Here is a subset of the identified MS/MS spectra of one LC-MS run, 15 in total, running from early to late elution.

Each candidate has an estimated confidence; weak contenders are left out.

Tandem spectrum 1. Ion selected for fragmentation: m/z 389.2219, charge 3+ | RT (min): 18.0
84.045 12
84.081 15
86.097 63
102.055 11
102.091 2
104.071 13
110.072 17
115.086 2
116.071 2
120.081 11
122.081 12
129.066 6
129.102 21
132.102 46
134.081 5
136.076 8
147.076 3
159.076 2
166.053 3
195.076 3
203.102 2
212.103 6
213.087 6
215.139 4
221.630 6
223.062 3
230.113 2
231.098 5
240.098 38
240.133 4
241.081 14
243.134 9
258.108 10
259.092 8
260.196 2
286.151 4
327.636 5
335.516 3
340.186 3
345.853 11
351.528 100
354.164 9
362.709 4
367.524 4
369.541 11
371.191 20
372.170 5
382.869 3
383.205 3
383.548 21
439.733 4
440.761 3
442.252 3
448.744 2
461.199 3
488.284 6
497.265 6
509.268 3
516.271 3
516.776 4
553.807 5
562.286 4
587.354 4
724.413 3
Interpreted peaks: 132.102 (y1 +L) | 488.284 (y4 +AER) | 587.354 (y5 +V) | 724.413 (y6 +H) | 362.709 (y6(2+)) | 440.761 (y7(2+) +R) | 286.151 (b2 +RE) | 442.252 (b3 +R) | 221.630 (b3(2+)) | 439.733 (b7(2+)) | 562.286 (b4-17) | 509.268 (b8-17(2+)) | 383.548 (p-17(3+)) | 84.045 (immonium E-18) | 86.097 (immonium L/I) | 102.055 (immonium E) | 110.072 (immonium H)
ID: RERHVAERL, firm
Bonds covered: 6 of 8

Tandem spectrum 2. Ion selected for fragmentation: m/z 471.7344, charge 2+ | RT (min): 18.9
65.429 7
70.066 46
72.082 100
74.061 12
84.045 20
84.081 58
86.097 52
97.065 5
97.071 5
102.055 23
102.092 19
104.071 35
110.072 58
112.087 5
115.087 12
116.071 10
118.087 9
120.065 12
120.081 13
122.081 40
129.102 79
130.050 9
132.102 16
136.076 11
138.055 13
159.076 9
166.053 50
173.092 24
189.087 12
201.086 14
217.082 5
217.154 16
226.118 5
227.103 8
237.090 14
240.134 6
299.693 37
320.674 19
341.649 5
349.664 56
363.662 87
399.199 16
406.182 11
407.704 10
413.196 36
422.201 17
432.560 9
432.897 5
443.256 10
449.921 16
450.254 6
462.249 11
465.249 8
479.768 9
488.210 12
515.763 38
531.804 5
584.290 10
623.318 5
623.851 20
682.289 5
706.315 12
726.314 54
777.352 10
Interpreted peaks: 118.087 (y1 +V) | 217.154 (y2 +V) | 217.082 (b2 +SE) | 488.210 (b4 +RD) | 726.314 (b6 +TH) | 363.662 (b6(2+)) | 413.196 (b7(2+) +V) | 189.087 (a2) | 72.082 (immonium V) | 74.061 (immonium T) | 84.045 (immonium E-18) | 102.055 (immonium E) | 110.072 (immonium H) | 112.087 (immonium R-17)
ID: SERDTHVV, good
Bonds covered: 4 of 7

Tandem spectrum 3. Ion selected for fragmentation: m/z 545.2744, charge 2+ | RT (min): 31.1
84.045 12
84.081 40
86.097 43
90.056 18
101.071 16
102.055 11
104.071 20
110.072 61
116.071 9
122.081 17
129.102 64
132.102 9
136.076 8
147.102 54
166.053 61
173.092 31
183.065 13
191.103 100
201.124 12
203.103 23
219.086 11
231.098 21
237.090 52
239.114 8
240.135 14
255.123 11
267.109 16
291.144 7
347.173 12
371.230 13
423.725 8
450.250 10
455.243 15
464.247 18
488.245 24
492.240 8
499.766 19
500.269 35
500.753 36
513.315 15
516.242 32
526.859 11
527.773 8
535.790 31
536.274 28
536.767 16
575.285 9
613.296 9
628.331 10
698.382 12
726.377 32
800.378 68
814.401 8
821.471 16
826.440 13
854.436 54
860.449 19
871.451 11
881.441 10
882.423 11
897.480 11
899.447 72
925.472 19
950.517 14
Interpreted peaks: 90.056 (y1 +A) | 191.103 (y2 +T) | 371.230 (b3 +KEI) | 500.269 (b4 +E) | 628.331 (b5 +Q) | 800.378 (b7 +GD) | 899.447 (b8 +V) | 500.753 (b9(2+) +T) | 173.092 (y2-18) | 814.401 (y8-18) | 240.135 (b2-18) | 881.441 (b8-18) | 882.423 (b8-17) | 492.240 (b9-17(2+)) | 871.451 (a8) | 536.274 (p-18(2+)) | 536.767 (p-17(2+)) | 84.045 (immonium E-18) | 84.081 (immonium K-17) | 86.097 (immonium L/I) | 101.071 (immonium Q) | 102.055 (immonium E)
ID: KEIEQGDVTA, firm
Bonds covered: 6 of 9

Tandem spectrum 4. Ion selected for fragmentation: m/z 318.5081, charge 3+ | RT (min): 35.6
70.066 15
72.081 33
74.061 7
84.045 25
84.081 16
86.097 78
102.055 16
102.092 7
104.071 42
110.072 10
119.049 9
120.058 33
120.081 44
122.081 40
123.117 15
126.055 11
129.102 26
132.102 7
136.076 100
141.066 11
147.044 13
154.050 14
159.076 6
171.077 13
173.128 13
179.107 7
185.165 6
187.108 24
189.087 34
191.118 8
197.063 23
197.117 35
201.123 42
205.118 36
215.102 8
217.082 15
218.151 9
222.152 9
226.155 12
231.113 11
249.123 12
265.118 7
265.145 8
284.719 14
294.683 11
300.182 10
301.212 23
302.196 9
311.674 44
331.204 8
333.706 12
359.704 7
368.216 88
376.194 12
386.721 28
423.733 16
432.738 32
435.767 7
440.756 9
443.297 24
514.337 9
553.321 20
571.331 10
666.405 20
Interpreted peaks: 218.151 (y2 +KA) | 443.297 (y4 +PK) | 222.152 (y4(2+)) | 514.337 (y5 +A) | 331.204 (y6(2+) +F) | 432.738 (b7(2+)) | 201.123 (y2-17) | 386.721 (y7-18(2+)) | 423.733 (b7-18(2+)) | 265.118 (a2) | 70.066 (immonium P) | 84.045 (immonium E-18) | 84.081 (immonium K-17) | 102.055 (immonium E) | 120.081 (immonium F) | 136.076 (immonium Y)
ID: YEFAPKKA, firm
Bonds covered: 5 of 7

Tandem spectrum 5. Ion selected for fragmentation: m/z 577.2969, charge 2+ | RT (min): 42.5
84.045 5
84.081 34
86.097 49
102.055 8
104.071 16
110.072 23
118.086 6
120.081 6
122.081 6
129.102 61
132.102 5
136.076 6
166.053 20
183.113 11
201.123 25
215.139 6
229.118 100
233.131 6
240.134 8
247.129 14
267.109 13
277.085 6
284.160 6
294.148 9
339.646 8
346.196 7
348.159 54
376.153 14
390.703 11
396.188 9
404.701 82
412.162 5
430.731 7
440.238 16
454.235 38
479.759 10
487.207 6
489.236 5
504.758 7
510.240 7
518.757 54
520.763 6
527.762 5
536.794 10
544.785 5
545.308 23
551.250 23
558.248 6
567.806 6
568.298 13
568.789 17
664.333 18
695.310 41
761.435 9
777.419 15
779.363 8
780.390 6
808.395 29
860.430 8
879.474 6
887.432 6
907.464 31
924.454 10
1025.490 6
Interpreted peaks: 118.086 (y1 +V) | 247.129 (y2 +E) | 346.196 (y3 +V) | 1025.490 (y9) | 558.248 (b5) | 695.310 (b6 +H) | 348.159 (b6(2+)) | 808.395 (b7 +L) | 404.701 (b7(2+)) | 907.464 (b8 +V) | 454.235 (b8(2+)) | 518.757 (b9(2+) +E) | 229.118 (y2-18) | 240.134 (b2-18) | 339.646 (b6-17(2+)) | 396.188 (b7-17(2+)) | 510.240 (b9-17(2+)) | 879.474 (a8) | 84.045 (immonium E-18) | 84.081 (immonium K-17) | 86.097 (immonium L/I) | 102.055 (immonium E) | 110.072 (immonium H)
ID: KENDAHLVEV, firm
Bonds covered: 6 of 9

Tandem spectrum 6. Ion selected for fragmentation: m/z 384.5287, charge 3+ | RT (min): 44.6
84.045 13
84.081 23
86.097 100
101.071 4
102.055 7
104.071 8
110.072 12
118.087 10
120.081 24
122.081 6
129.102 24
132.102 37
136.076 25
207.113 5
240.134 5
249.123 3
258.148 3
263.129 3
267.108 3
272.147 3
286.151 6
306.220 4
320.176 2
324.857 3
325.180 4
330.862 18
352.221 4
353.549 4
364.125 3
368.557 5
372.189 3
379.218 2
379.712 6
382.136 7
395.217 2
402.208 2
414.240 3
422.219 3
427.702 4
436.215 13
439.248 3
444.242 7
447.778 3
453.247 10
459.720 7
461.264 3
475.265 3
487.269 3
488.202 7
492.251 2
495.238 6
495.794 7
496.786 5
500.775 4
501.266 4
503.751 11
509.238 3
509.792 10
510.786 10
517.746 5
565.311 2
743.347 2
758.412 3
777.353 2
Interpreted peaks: 118.087 (y1 +V) | 565.311 (y4 +RQY) | 258.148 (b2 +KE) | 488.202 (b4 +DD) | 372.189 (b6(2+) +VR) | 436.215 (b7(2+) +Q) | 517.746 (b8(2+) +Y) | 240.134 (b2-18) | 427.702 (b7-17(2+)) | 509.238 (b8-17(2+)) | 84.045 (immonium E-18) | 84.081 (immonium K-17) | 101.071 (immonium Q) | 102.055 (immonium E) | 136.076 (immonium Y)
ID: KEDDVRQYV, firm
Bonds covered: 6 of 8

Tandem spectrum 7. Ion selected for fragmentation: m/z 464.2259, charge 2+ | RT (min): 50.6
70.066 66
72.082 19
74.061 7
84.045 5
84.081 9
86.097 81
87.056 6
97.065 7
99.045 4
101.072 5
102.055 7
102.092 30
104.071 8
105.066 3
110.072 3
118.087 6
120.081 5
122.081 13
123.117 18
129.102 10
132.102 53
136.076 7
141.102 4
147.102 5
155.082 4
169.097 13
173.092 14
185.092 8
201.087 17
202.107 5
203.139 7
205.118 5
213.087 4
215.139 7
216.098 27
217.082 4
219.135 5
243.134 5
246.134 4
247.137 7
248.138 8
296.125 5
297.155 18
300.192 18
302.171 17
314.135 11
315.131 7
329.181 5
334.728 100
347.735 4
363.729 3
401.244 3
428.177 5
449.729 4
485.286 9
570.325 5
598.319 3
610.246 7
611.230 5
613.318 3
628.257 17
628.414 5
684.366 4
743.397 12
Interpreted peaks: 132.102 (y1 +L) | 203.139 (y2 +A) | 300.192 (y3 +P) | 401.244 (y4 +T) | 613.318 (y6 +PD) | 201.087 (b2 +AE) | 315.131 (b3 +N) | 628.257 (b6 +PDT) | 610.246 (b6-18) | 611.230 (b6-17) | 173.092 (a2) | 296.125 (internal-PDT-18) | 314.135 (internal-PDT) | 428.177 (internal-NPDT) | 70.066 (immonium P) | 74.061 (immonium T) | 84.045 (immonium E-18) | 86.097 (immonium L/I) | 87.056 (immonium N) | 102.055 (immonium E)
ID: AENPDTPAL, firm
Bonds covered: 6 of 8

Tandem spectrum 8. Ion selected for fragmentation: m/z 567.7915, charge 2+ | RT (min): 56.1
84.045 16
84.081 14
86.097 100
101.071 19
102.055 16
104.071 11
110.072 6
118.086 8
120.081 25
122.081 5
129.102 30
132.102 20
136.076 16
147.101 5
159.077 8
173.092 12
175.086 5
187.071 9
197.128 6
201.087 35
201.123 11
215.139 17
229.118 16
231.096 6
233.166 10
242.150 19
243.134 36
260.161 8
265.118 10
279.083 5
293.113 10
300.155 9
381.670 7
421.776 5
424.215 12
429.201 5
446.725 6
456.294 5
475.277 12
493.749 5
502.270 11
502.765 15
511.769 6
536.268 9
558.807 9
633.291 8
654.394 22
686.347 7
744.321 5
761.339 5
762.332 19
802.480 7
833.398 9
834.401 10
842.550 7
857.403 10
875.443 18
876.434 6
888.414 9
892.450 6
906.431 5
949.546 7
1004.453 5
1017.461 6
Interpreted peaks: 132.102 (y1 +L) | 260.161 (y2 +Q) | 892.450 (y7) | 446.725 (y7(2+)) | 243.134 (b2 +LE) | 762.332 (b6) | 381.670 (b6(2+)) | 242.150 (y2-18) | 1004.453 (y8-17) | 744.321 (b6-18) | 857.403 (b7-18) | 215.139 (a2) | 84.045 (immonium E-18) | 84.081 (immonium K-17) | 86.097 (immonium L/I) | 101.071 (immonium Q) | 102.055 (immonium E)
ID: LEKM(ox)EDIQL, good
Bonds covered: 4 of 8

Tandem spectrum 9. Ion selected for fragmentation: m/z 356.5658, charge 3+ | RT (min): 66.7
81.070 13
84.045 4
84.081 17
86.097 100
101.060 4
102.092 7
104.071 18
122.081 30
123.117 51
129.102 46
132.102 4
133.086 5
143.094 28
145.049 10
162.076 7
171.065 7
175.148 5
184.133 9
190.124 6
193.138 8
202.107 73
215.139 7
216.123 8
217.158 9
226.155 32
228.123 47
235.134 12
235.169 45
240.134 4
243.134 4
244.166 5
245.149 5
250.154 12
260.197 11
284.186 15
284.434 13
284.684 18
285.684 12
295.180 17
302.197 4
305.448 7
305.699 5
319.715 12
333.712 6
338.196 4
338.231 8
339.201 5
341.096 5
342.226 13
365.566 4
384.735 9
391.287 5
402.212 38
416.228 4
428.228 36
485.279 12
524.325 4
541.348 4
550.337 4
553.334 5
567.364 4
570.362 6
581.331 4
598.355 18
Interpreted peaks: 132.102 (y1 +L) | 260.197 (y2 +K) | 243.134 (b2 +LE) | 598.355 (b5 +KNL) | 581.331 (b5-17) | 215.139 (a2) | 570.362 (a5) | 84.045 (immonium E-18) | 84.081 (immonium K-17) | 86.097 (immonium L/I)
ID: LEKNLIPKL, firm
Bonds covered: 4 of 8

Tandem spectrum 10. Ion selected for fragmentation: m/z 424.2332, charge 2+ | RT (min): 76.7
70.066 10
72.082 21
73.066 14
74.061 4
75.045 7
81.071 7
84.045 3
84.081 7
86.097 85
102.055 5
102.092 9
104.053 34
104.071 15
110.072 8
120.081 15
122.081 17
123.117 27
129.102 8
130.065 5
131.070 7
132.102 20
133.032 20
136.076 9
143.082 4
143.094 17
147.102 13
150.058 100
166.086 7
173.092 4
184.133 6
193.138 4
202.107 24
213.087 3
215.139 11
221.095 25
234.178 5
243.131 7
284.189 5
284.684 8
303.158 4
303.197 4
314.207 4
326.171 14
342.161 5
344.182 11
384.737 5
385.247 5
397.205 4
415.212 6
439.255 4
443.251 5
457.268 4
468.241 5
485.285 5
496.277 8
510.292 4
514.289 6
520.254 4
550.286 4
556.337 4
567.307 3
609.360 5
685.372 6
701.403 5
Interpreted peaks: 150.058 (y1 +M) | 221.095 (y2 +A) | 243.131 (b2 +IE) | 344.182 (b3 +T) | 457.268 (b4 +I) | 556.337 (b5 +V) | 326.171 (b3-18) | 439.255 (b4-18) | 609.360 (b6-18) | 215.139 (a2) | 143.082 (internal-AA) | 314.207 (internal-TIV) | 385.247 (internal-TIVA) | 443.251 (internal-ETIV) | 72.082 (immonium V) | 74.061 (immonium T) | 84.045 (immonium E-18) | 86.097 (immonium L/I) | 102.055 (immonium E) | 104.053 (immonium M)
ID: IETIVAAM, firm
Bonds covered: 6 of 7

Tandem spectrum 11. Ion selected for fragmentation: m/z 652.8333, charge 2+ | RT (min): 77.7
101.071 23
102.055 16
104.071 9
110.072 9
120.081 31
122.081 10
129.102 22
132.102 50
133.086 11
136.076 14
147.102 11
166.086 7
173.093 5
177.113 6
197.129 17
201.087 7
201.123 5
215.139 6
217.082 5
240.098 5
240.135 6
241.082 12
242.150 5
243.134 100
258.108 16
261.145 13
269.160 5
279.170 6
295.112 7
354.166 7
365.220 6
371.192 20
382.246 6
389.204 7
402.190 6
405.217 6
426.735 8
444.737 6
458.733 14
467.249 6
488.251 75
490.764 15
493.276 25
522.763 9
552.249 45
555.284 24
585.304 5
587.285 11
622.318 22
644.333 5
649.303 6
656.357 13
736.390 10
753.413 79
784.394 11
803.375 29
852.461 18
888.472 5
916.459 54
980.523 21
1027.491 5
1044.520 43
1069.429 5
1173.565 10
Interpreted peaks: 132.102 (y1 +L) | 261.145 (y2 +E) | 389.204 (y3 +Q) | 656.357 (y6 +PGL) | 753.413 (y7 +P) | 405.217 (b3 +KEF) | 552.249 (b4 +M(ox)) | 649.303 (b5 +P) | 803.375 (b7 +PG) | 402.190 (b7(2+)) | 916.459 (b8 +L) | 458.733 (b8(2+)) | 1044.520 (b9 +Q) | 522.763 (b9(2+)) | 1173.565 (b10 +E) | 587.285 (b10(2+)) | 243.134 (y2-18) | 371.192 (y3-18) | 736.390 (y7-17) | 240.135 (b2-18) | 488.251 (b4-64) | 585.304 (b5-64) | 852.461 (b8-64) | 980.523 (b9-64) | 1027.491 (b9-17) | 240.098 (internal-QE-18) | 242.150 (internal-LQ) | 258.108 (internal-QE) | 295.112 (internal-FM(ox)) | 365.220 (internal-PPGL) | 493.276 (internal-PPGLQ) | 622.318 (internal-PPGLQE) | 101.071 (immonium Q) | 102.055 (immonium E) | 120.081 (immonium F)
ID: KEFM(ox)PPGLQEL, firm
Bonds covered: 7 of 10

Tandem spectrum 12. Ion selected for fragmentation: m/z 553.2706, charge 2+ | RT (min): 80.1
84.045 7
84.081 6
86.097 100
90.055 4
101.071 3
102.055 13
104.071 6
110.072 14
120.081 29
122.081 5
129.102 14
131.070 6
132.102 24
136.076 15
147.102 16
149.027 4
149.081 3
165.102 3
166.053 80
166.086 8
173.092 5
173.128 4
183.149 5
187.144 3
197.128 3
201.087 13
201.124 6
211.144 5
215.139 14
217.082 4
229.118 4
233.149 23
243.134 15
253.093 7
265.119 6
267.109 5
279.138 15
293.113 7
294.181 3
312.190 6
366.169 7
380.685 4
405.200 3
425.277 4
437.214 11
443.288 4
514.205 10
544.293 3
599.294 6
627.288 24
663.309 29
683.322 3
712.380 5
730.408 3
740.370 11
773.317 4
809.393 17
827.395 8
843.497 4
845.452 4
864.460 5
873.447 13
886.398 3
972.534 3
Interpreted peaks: 166.053 (y1 +M(ox)) | 279.138 (y2 +I) | 366.169 (y3 +S) | 253.093 (b2 +HD) | 514.205 (b4 +FN) | 627.288 (b5 +L) | 740.370 (b6 +I) | 102.055 (y1-64) | 215.139 (y2-64) | 809.393 (b7-18) | 405.200 (b7-18(2+)) | 599.294 (a5) | 712.380 (a6) | 173.128 (internal-IS-28) | 201.124 (internal-IS) | 86.097 (immonium L/I) | 110.072 (immonium H) | 120.081 (immonium F)
ID: HDFNLISIM(ox), firm
Bonds covered: 6 of 8

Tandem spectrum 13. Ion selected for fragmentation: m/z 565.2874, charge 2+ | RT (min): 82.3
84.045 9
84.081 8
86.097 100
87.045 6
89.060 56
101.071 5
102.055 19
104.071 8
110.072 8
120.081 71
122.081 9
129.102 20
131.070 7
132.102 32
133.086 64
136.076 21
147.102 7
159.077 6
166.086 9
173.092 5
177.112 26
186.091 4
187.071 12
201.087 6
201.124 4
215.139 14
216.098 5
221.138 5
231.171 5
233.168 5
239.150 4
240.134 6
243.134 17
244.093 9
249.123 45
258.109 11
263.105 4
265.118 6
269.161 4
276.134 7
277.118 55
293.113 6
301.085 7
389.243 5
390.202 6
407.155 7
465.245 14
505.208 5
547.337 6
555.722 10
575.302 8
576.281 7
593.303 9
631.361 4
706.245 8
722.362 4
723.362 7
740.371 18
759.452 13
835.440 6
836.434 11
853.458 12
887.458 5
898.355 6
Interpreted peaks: 166.086 (y1 +F) | 465.245 (y4 +KNG) | 593.303 (y5 +Q) | 740.371 (y6 +F) | 853.458 (y7 +I) | 277.118 (b2 +FE) | 390.202 (b3 +I) | 576.281 (y5-17) | 836.434 (y7-17) | 249.123 (a2) | 84.045 (immonium E-18) | 84.081 (immonium K-17) | 86.097 (immonium L/I) | 101.071 (immonium Q) | 102.055 (immonium E) | 120.081 (immonium F)
ID: FEIFQKNGF, firm
Bonds covered: 5 of 8

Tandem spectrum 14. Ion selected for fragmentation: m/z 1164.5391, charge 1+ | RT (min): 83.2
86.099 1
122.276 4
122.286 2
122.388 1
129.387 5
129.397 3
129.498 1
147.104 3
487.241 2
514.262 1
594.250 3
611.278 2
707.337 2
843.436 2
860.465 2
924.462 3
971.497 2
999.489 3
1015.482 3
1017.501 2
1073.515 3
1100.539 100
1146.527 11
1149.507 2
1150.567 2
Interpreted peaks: 924.462 (y7) | 611.278 (b5) | 999.489 (b8 +LFQ) | 860.465 (y7-64) | 594.250 (b5-17) | 707.337 (b6-17) | 971.497 (a8) | 1100.539 (p-64) | 1146.527 (p-18) | 86.099 (immonium L/I)
ID: (pyro)-QEVRDLFQM(ox), good
Bonds covered: 3 of 8

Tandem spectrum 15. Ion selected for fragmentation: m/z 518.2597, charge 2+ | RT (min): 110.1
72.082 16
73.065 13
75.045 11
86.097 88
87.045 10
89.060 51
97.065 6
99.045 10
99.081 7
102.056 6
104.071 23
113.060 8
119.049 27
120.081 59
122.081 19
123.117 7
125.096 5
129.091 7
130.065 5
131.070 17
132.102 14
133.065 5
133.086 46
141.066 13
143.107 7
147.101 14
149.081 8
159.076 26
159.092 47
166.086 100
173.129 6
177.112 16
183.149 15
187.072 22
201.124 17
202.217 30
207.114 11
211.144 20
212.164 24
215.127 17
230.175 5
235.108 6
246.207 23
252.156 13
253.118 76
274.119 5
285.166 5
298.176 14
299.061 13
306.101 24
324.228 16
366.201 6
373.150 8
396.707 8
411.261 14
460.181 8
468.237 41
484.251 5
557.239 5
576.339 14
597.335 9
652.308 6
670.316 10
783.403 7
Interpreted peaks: 166.086 (y1 +F) | 253.118 (y2 +S) | 366.201 (y3 +L) | 576.339 (y5 +PI) | 187.072 (b2 +GE) | 373.150 (b3 +W) | 460.181 (b4 +S) | 557.239 (b5 +P) | 670.316 (b6 +I) | 783.403 (b7 +L) | 235.108 (y2-18) | 652.308 (b6-18) | 159.076 (a2) | 173.129 (internal-LS-28) | 183.149 (internal-PI-28) | 201.124 (internal-LS) | 211.144 (internal-PI) | 274.119 (internal-WS) | 298.176 (internal-SPI) | 324.228 (internal-PIL) | 411.261 (internal-SPIL) | 484.251 (internal-WSPI) | 86.097 (immonium L/I) | 102.056 (immonium E) | 120.081 (immonium F) | 159.092 (immonium W)
ID: GEWSPILSF, firm
Bonds covered: 7 of 8

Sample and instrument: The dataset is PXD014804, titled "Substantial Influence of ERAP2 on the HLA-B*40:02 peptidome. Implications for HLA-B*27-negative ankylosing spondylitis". The sample material stems from Homo sapiens. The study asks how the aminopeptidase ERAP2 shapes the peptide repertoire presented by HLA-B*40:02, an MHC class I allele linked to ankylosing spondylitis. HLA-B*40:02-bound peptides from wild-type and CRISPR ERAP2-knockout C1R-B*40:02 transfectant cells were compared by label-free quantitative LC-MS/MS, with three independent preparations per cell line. The peptides were measured without protease digestion. Instrument and fragmentation method: Q Exactive, HCD.